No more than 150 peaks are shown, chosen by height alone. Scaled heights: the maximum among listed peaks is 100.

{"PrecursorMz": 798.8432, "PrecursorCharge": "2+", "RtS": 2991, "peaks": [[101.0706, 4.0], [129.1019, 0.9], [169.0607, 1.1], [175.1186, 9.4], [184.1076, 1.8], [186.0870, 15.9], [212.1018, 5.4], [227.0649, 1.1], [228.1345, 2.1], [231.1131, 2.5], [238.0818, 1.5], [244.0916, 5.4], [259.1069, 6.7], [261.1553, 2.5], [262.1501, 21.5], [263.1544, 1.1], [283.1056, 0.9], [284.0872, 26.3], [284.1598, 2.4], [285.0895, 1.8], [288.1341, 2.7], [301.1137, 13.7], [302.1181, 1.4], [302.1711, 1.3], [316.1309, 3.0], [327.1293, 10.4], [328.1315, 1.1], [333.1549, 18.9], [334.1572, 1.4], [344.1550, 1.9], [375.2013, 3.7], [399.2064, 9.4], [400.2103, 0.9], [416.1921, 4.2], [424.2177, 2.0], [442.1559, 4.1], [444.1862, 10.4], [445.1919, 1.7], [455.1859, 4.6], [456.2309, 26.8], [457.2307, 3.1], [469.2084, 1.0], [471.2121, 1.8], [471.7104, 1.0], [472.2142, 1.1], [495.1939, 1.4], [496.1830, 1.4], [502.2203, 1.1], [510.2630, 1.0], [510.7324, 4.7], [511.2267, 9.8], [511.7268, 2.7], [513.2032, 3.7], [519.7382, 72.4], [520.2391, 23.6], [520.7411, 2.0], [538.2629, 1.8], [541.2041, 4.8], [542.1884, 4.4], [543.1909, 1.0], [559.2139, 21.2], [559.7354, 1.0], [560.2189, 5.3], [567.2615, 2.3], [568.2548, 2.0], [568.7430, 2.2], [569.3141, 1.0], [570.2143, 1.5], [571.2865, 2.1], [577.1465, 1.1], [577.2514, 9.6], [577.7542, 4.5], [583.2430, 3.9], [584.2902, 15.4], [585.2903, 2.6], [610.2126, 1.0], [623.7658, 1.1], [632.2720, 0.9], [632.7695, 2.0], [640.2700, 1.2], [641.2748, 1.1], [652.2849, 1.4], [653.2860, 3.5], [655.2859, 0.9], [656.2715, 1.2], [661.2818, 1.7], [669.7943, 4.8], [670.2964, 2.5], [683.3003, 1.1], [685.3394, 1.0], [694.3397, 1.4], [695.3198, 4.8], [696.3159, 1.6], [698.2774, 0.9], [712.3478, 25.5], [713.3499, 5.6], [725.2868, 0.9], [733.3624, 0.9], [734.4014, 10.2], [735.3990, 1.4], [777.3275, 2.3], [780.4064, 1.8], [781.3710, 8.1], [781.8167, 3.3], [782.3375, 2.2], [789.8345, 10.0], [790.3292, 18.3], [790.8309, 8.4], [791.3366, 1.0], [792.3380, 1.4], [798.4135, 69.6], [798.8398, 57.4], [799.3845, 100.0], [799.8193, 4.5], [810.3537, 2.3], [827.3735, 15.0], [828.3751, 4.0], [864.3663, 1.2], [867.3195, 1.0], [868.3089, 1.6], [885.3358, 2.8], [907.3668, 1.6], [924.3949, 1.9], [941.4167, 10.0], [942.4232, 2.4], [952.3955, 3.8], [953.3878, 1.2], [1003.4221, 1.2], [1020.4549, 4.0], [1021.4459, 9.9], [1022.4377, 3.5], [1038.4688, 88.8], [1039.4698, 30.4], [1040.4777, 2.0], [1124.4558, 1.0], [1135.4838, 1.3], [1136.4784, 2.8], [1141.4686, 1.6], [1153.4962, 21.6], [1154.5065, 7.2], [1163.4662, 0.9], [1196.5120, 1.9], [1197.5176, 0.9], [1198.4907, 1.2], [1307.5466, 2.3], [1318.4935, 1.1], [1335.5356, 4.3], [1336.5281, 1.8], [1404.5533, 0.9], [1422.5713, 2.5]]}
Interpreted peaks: 175.12 (y1), 262.15 (y2), 399.21 (y3), 456.23 (y4), 584.29 (y5), 712.35 (y6), 827.37 (y7), 941.42 (y8), 471.21 (y8 2+), 1038.47 (y9), 519.74 (y9 2+), 1153.50 (y10), 577.25 (y10 2+), 669.79 (y12 2+), 259.11 (b2), 316.13 (b3), 444.19 (b4), 559.21 (b5), 656.27 (b6), 885.34 (b8), 1335.54 (b12), 1422.57 (b13), 567.26 (y5-NH3), 694.34 (y6-H2O), 695.32 (y6-NH3), 810.35 (y7-NH3), 924.39 (y8-NH3), 1020.45 (y9-H2O), 1021.45 (y9-NH3), 510.73 (y9-H2O 2+), 511.23 (y9-NH3 2+), 1135.48 (y10-H2O), 1136.48 (y10-NH3), 568.74 (y10-NH3 2+), 632.27 (y11-H2O 2+), 632.77 (y11-NH3 2+), 661.28 (y12-NH3 2+), 541.20 (b5-H2O), 542.19 (b5-NH3), 867.32 (b8-H2O), 868.31 (b8-NH3), 1404.55 (b13-H2O), 231.11 (a2), 288.13 (a3), 416.19 (a4), 1307.55 (a12), 789.83 (precursor-H2O 2+), 790.33 (precursor-NH3 2+), 798.84 (precursor 2+), 184.11 (int. PN-CO), 186.09 (int. GQ), 212.10 (int. PN), 244.09 (int. QD), 301.11 (int. GQD), 327.13 (int. DPN), 333.15 (int. FGQ), 442.16 (int. DPND), 455.19 (int. QDPN), 583.24 (int. PNDQQ), 640.27 (int. PNDQQG), 101.07 (Q immonium), 263.15 (y2 M+1), 302.12 (int. GQD M+1), 328.13 (int. DPN M+1), 334.16 (int. FGQ M+1), 400.21 (y3 M+1), 445.19 (b4 M+1), 457.23 (y4 M+1), 471.71 (y8 2+ M+1), 472.21 (y8 2+ M+2), 511.73 (y9-NH3 2+ M+1), 520.24 (y9 2+ M+1), 520.74 (y9 2+ M+2), 543.19 (b5-NH3 M+1), 560.22 (b5 M+1), 577.75 (y10 2+ M+1), 585.29 (y5 M+1), 670.30 (y12 2+ M+1), 713.35 (y6 M+1), 790.83 (precursor-NH3 2+ M+1), 791.34 (precursor-NH3 2+ M+2), 828.38 (y7 M+1), 942.42 (y8 M+1), 1039.47 (y9 M+1), 1040.48 (y9 M+2), 1154.51 (y10 M+1), 1336.53 (b12 M+1)
Ranked matches:
1. [-17.0265]-QFGQDPNDQQGHSR - 0.99
Formula: C65H93N23O25
Theoretical neutral mass: 1595.6713 Da
Error: +0.3 ppm
Share of listed intensity explained: 71%
Backbone bonds with an ion: 12 of 13
Residues whose order the peaks leave open: Q1-F2

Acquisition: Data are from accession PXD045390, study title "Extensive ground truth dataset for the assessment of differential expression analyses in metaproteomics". Enzyme: trypsin. Data were collected with HCD fragmentation on Orbitrap Exploris 480.